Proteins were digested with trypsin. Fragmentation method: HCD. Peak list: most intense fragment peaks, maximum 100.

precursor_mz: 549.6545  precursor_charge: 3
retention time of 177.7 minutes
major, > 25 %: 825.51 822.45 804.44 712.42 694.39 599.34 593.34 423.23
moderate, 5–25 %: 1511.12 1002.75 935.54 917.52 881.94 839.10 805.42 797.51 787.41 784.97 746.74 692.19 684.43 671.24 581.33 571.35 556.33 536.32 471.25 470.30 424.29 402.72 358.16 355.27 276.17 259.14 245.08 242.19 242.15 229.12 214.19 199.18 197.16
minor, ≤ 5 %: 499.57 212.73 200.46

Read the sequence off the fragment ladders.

At charge 3+, a precursor m/z of 549.6545 gives a neutral mass of 1645.942 Da.

y-ion series, C-terminus onward, starting at 19.018 (water plus a proton):
y2 276.17: +257.15 = a gap, perhaps E + K, or R + T
y3 423.23: +147.06 = F
y4 536.32: +113.09 = L/I
y5 593.34: +57.02 = G
y6 694.39: +101.05 = T
y7 822.45: +128.06 = Q
y8 935.54: +113.09 = L/I
Last y -> MH+ (whole peptide): 711.41 = unidentified residues

Starting from a proton (1.007), the b series reads from the N-terminus:
b2 242.19: +241.18 = a gap, perhaps K + L/I
b3 355.27: +113.08 = L/I
b4 470.30: +115.03 = D
b5 599.34: +129.04 = E
b6 712.42: +113.08 = L/I
b7 825.51: +113.09 = L/I

These steps get as far as <241.18>LDELLQTGLF<257.15>, leaving the gaps open. Mass does not tell L from I, so L stands for either.

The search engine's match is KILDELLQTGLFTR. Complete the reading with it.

- KI: calculated 241.179, observed 241.18
- TR: calculated 257.149, observed 257.15
The peptide's calculated mass is 1645.940 Da.

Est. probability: 0.99
Fragment matches:
214.19 a2
229.12 int(LD)
242.15 int(LQ)
242.19 b2
245.08 int(DE)
259.14 y2-NH3
276.17 y2
355.27 b3
358.16 int(LDE)
402.72 y7-H2O 2+
423.23 y3
470.30 b4
471.25 int(ILDE)
536.32 y4
571.35 a5
581.33 b5-H2O
593.34 y5
599.34 b5
684.43 a6
694.39 y6
712.42 b6
797.51 a7
804.44 y7-H2O
805.42 y7-NH3
822.45 y7
825.51 b7
917.52 y8-H2O
935.54 y8